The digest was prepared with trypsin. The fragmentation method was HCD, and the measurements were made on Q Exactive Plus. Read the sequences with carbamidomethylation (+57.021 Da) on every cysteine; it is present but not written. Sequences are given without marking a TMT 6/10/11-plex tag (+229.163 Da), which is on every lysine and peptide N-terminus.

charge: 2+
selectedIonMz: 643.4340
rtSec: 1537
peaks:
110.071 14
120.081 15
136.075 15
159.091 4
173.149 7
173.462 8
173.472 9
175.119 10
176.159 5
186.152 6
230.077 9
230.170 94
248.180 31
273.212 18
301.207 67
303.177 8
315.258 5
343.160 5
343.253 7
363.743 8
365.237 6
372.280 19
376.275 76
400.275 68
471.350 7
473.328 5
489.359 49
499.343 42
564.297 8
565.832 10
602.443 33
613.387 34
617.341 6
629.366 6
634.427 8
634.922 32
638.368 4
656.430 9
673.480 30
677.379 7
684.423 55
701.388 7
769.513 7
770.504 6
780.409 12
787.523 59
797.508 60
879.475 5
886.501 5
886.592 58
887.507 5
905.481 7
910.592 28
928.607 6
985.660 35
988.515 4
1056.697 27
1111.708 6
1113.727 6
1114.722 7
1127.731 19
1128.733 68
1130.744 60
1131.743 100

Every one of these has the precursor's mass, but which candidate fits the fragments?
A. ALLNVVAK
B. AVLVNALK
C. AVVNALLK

AVVNALLK (C).

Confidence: 99%
Identified fragments: 230.170 cleaved tag, 273.212 a1, 301.207 b1, 372.280 a2, 376.275 y1, 400.275 b2, 471.350 a3, 489.359 y2, 499.343 b3, 602.443 y3, 613.387 b4, 634.427 prec-H2O++, 634.922 prec-NH3++, 656.430 a5, 673.480 y4, 684.423 b5, 769.513 a6, 770.504 y5-NH3, 787.523 y5, 797.508 b6, 886.592 y6, 910.592 b7, 985.660 y7